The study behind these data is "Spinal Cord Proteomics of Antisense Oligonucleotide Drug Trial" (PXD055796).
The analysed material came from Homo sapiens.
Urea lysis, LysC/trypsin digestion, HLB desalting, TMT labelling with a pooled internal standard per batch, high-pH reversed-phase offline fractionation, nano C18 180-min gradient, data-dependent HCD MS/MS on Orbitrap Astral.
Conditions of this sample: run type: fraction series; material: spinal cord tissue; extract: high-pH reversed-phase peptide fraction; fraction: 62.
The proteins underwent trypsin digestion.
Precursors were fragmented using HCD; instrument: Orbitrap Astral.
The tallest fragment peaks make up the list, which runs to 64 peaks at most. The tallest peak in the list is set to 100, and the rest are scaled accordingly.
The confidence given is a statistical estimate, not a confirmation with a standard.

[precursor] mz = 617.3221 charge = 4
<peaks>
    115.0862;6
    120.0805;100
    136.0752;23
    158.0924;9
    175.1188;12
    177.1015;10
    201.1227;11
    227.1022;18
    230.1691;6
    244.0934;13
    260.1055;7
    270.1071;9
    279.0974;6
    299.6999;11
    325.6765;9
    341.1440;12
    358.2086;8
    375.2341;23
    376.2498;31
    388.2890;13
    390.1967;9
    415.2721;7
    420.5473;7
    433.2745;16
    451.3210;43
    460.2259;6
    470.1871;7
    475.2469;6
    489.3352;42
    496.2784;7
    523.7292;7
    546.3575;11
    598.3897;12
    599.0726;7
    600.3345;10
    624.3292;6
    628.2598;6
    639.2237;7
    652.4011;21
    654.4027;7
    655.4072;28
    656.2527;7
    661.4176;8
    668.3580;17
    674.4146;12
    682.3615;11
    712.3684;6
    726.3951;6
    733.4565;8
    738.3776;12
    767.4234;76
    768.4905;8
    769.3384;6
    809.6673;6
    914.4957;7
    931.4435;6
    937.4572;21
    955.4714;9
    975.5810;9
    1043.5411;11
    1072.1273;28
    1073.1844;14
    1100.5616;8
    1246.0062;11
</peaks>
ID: (tmtpro)-ALYDFEPENEGELGFK(tmtpro) 0.99
PTMs: a TMTpro tag on the N-terminus and a TMTpro tag on K16 | Chemical formula: C101[13C]14H170N20[15N]4O35 | Calculated monoisotopic mass: 2465.2612 Da | Mass error: -0.8 ppm | Intensity explained: 52% | Bond coverage: 10 of 15 | Taxon: Homo sapiens | Residues the ladder does not order: P7-E12
Fragment assignments:
immonium F: 120.0805
b4: 767.4234
y1: 451.3210
b2: 489.3352
b1: 376.2498
y3: 655.4072
immonium Y: 136.0752
b3: 652.4011
int(EP): 227.1022
int(EN): 244.0934
y2: 598.3897
int(PEN): 341.1440
y2++: 299.6999
b6: 1043.5411
y4: 768.4905
int(PENEGE): 656.2527
b5: 914.4957
int(EPEN): 470.1871
int(YD): 279.0974
y10++: 712.3684